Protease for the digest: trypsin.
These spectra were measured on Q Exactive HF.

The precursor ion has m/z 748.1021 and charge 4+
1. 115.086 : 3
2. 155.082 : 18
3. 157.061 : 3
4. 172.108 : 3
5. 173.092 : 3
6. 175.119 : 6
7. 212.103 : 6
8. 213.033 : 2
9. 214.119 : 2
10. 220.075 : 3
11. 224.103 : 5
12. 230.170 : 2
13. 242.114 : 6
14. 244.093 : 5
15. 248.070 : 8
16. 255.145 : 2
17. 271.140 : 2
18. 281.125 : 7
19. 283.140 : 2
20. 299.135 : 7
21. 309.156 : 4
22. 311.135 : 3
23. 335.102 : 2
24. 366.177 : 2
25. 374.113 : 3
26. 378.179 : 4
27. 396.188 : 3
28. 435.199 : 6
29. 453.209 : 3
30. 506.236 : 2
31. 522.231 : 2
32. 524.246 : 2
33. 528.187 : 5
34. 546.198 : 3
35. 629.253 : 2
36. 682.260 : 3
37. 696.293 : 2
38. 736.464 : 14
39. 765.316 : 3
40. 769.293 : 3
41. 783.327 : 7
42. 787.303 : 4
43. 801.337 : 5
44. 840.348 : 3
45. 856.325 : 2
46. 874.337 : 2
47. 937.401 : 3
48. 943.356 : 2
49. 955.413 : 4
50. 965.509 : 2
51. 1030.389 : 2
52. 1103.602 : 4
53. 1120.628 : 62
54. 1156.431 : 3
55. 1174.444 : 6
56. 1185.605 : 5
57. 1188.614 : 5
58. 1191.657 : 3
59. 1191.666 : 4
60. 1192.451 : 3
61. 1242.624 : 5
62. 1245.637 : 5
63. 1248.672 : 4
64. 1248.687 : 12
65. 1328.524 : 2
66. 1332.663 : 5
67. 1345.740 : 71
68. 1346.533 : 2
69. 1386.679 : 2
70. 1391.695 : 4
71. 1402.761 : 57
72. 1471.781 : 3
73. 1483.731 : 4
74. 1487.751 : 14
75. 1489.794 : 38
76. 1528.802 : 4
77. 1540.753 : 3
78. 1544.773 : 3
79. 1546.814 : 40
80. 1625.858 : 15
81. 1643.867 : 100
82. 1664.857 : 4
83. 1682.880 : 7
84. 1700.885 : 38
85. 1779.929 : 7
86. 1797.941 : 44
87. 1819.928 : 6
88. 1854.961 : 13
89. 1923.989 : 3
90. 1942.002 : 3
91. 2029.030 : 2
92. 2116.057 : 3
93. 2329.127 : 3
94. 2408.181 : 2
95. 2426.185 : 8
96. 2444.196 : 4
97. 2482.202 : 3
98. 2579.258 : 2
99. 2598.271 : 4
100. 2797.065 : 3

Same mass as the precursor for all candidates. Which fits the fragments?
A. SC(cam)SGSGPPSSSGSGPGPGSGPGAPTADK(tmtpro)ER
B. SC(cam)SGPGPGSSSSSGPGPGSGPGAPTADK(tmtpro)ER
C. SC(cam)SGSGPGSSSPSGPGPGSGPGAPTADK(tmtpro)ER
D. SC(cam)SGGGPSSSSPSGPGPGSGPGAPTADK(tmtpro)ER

Pick B, SC(cam)SGPGPGSSSSSGPGPGSGPGAPTADK(tmtpro)ER.

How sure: 0.99
Peak assignments: internal GP 155.082, internal TA 173.092, y1 175.119, internal GPG 212.103, a2 220.075, internal SGP-18 224.103, internal SGP 242.114, b2 248.070, internal GPGA 283.140, internal SGPG 299.135, internal GPGP 309.156, b3 335.102, b4-18 374.113, internal PGPGS 396.188, internal PGPGSG 453.209, b6-18 528.187, b6 546.198, b8-18 682.260, y3 736.464, b9-18 769.293, b9 787.303, b10-18 856.325, b10 874.337, b11-18 943.356, b12-18 1030.389, y7-17 1103.602, y7 1120.628, b14-18 1174.444, y8 1191.666, b14 1192.451, y9 1248.687, b16-18 1328.524, y10 1345.740, b16 1346.533, y11 1402.761, y12-18 1471.781, y12 1489.794, y13-18 1528.802, y13 1546.814, y14-18 1625.858, y14 1643.867, y15-18 1682.880, y15 1700.885, y16-18 1779.929, y16 1797.941, y17 1854.961, y18-18 1923.989, y18 1942.002, y19 2029.030, y20 2116.057, y23-18 2329.127, y24-18 2426.185, y24 2444.196, y26 2598.271